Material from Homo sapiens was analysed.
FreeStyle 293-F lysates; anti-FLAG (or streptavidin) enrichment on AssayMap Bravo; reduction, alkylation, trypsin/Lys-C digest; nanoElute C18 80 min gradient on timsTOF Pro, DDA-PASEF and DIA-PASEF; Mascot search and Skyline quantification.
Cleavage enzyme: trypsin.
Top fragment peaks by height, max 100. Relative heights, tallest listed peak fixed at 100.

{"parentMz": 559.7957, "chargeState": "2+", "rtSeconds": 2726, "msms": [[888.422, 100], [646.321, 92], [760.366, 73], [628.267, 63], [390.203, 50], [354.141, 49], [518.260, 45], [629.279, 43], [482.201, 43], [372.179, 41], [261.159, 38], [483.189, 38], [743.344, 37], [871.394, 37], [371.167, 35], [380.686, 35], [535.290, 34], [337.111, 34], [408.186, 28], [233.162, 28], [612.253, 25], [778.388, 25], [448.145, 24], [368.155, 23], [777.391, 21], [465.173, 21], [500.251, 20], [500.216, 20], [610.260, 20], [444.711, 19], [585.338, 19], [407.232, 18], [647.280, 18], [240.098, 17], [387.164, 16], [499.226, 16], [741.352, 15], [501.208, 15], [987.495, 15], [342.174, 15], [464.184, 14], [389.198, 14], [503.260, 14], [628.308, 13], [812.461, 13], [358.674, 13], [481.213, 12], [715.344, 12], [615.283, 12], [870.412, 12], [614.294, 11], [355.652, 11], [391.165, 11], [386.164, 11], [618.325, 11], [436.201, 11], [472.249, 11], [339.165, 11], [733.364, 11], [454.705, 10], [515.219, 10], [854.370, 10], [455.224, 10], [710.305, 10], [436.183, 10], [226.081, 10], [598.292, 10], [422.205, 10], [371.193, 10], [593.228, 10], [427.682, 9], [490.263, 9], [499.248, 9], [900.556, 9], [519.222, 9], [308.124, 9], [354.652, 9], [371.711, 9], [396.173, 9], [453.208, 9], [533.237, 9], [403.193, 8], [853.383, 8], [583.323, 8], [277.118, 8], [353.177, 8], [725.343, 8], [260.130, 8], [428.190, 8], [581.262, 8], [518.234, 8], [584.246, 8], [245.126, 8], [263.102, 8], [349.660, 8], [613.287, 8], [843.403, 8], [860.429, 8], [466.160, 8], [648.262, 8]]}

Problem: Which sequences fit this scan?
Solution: FLEQQNQVL, probability 98%

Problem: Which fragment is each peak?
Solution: a2 at 233.162, b2 at 261.159, internal EQQ-H2O at 368.155, internal QQN at 371.167, internal LEQ at 371.193, internal EQQ at 386.164, b3 at 390.203, a4 at 490.263, internal QQNQ at 499.226, b4-H2O at 500.251, b4 at 518.260, a5 at 618.325, b5-H2O at 628.308, b5 at 646.321, b6-NH3 at 743.344, b6 at 760.366, a7 at 860.429, b7-H2O at 870.412, b7-NH3 at 871.394, b7 at 888.422, b8 at 987.495

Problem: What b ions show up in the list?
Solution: b2, b3, b4, b5, b6, b7 and b8.

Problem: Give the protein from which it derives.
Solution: Keratin, type II cytoskeletal 73 (KRT73, Q86Y46), residues 152 to 160 (not unique: other genes encoding it, 6).